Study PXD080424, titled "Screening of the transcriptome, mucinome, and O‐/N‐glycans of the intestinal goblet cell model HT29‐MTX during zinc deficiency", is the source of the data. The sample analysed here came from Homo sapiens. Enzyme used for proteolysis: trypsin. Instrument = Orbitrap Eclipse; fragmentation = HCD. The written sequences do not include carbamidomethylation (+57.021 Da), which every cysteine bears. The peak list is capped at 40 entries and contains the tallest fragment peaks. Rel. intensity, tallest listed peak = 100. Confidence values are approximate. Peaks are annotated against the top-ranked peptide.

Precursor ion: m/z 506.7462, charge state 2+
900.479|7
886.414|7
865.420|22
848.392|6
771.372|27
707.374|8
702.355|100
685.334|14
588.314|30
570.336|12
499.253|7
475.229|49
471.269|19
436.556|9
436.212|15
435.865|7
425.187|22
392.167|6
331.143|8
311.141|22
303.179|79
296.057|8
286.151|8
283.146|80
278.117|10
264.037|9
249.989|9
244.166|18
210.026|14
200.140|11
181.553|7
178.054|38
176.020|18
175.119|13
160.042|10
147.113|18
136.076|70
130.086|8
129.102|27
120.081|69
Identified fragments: immonium F at 120.081 | immonium Y at 136.076 | y(1) at 175.119 | int(YN) at 278.117 | a(2) at 283.146 | y(2)-NH3 at 286.151 | y(2) at 303.179 | b(2) at 311.141 | b(3) at 425.187 | y(4) at 475.229 | y(5) at 588.314 | y(6)-NH3 at 685.334 | y(6) at 702.355 | y(7)-NH3 at 848.392 | y(7) at 865.420
Potential peptides:
  FYNIGDQR: 0.99
Mods: none | Molecular formula: C45H65N13O14 | Calculated monoisotopic mass: 1011.4774 Da | From protein: Target of Nesh-SH3 (ABI3BP, Q7Z7G0) | Species: Homo sapiens